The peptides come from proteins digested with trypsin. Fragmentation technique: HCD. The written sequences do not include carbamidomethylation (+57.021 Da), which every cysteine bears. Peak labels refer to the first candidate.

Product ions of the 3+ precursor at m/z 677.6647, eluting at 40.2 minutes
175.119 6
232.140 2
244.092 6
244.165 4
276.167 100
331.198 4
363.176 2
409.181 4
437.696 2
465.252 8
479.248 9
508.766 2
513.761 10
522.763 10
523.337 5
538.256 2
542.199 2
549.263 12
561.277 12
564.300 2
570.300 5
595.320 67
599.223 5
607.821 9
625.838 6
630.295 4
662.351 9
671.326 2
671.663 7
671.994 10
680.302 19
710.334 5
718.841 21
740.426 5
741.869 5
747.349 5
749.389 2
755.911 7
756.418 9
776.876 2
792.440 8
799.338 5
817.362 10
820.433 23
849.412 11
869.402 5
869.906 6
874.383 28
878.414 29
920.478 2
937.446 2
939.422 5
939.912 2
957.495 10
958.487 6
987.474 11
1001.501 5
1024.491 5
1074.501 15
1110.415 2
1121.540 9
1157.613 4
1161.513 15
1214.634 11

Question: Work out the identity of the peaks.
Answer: 276.167 is y2 | 595.320 is b5 | 878.414 is b17^2 | 874.383 is y8 | 820.433 is b8 | 718.841 is y14^2 | 680.302 is y6 | 1074.501 is y10 | 549.263 is y5 | 1214.634 is b12 | 987.474 is y9 | 522.763 is b10^2 | 513.761 is b10-H2O^2 | 817.362 is y7 | 671.994 is precursor-NH3^3 | 957.495 is b9 | 607.821 is b12^2 | 479.248 is b9^2 | 792.440 is a8 | 671.663 is precursor-H2O^3 | 869.906 is b17-NH3^2 | 175.119 is y1 | 869.402 is b17-H2O^2 | 710.334 is y14-NH3^2 | 570.300 is b11-H2O^2 | 741.869 is b14^2 | 409.181 is y7^2 | 1157.613 is b11 | 749.389 is b7 | 776.876 is b15-NH3^2 | 363.176 is internal PGAH | 232.140 is b4-NH3^2 | 437.696 is y8^2

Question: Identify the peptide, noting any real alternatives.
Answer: [Gln->pyro-Glu]-QIVRDPGAHSLGHMSADTR (prob. 0.99)

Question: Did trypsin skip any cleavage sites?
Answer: Missed cleavage count: 1; located after R4.